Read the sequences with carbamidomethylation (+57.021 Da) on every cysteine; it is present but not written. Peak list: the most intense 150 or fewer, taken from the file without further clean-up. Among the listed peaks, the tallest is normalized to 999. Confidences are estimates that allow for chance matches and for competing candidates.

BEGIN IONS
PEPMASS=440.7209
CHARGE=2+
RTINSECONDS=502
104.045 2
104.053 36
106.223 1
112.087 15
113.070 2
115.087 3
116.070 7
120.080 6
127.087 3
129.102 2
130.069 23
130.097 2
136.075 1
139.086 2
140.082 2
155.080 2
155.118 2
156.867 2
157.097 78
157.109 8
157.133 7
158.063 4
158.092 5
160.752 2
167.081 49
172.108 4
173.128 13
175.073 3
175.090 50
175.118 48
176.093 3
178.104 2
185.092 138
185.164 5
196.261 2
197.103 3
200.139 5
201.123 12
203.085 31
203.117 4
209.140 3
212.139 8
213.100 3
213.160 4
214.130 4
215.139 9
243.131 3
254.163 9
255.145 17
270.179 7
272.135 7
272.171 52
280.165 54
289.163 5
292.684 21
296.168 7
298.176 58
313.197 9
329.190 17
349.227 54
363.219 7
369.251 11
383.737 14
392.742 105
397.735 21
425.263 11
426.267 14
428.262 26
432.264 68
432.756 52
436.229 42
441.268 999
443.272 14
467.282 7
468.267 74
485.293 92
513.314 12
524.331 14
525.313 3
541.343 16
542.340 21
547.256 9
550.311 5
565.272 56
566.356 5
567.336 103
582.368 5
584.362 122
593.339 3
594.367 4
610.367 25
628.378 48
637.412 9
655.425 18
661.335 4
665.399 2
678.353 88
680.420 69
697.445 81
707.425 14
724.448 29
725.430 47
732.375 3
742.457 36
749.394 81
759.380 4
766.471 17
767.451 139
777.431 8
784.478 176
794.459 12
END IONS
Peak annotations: y1 = 175.118, y2 = 289.163, y3 = 436.229, y4 = 565.272, y5 = 678.353, y6 = 749.394, b2 = 203.085, y1-H2O = 157.109, y1-NH3 = 158.092, y2-NH3 = 272.135, y4-H2O = 547.256, y5-NH3 = 661.335, a2 = 175.090, Imm-M = 104.053, Imm-R-NH3 = 112.087, Imm-F = 120.080, a2 M+1 = 176.093
Interpretation: MALEFNR
How sure: confident, 99%
Modifications: none
Calculated monoisotopic mass: 879.4273 Da
Neutral mass: 879.427 Da

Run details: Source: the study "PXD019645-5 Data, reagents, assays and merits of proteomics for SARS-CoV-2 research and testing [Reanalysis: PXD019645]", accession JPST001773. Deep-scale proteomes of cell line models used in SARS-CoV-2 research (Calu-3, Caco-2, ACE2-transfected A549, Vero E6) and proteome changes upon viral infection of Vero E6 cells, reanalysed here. Enzyme: trypsin. Acquisition was done on Orbitrap Fusion Lumos.